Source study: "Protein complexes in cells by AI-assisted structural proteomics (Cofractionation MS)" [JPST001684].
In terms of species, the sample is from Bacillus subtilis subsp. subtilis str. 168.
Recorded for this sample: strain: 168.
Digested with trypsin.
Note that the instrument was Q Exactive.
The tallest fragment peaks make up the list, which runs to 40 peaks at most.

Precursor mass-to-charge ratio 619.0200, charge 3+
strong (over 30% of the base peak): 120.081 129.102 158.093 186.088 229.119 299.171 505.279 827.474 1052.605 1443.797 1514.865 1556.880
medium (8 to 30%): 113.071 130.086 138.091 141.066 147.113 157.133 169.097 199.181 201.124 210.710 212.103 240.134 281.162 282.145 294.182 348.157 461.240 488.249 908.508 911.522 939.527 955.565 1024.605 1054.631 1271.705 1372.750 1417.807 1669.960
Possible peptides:
#1 KDEAFPIVLAAPTGRAAK (confidence 60%)
#2 another sequence or form (confidence 40%)
Observed mass: 1854.038 Da
Peak annotations:
m/z 120.081: Imm-F
m/z 129.102: y1-H2O
m/z 130.086: y1-NH3
m/z 147.113: y1
m/z 201.124: y2-NH3
m/z 955.565: y10
m/z 1054.631: y11